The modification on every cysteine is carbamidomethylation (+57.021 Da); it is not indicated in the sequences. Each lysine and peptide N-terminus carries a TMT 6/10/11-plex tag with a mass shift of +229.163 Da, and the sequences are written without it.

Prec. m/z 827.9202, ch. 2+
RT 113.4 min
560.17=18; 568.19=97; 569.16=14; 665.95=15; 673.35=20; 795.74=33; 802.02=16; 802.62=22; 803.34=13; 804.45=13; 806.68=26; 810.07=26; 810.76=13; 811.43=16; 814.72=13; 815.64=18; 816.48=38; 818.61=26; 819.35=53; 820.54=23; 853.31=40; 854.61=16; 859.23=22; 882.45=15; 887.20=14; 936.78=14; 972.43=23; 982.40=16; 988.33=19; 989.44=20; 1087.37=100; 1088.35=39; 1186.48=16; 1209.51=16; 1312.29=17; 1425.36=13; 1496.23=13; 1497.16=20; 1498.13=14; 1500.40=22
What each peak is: 568.19 [y4] | 853.31 [y7 +GLD] | 982.40 [y8 +E] | 1209.51 [y10 +NL] | 560.17 [b3 +SEN] | 673.35 [b4 +L] | 859.23 [b6 +EG] | 972.43 [b7 +L] | 1087.37 [b8 +D] | 1186.48 [b9 +V] | 818.61 [prec-H2O(2+)] | 569.16 [y4+i] | 1088.35 [b8+i]
Sequence: SENLEGLDVYMR - confident
Precursor mass error: +1.4 ppm
Share of listed intensity explained: 46%
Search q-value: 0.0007
Precursor neutral mass: 1653.826 Da
Residues whose order the peaks leave open: S1-E2, Y10-R12

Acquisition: Species listed for the study: Homo sapiens and Mus musculus. The sample: material: hippocampus; tmt channels: Ubqln2 knockout and wild type littermates mixed; method: TMT10-plex SPS-MS3, Orbitrap Fusion; fraction: 12. Digestion was done with trypsin. How were the ions fragmented? By CID. Fragment m/z values are accurate only to about 0.5.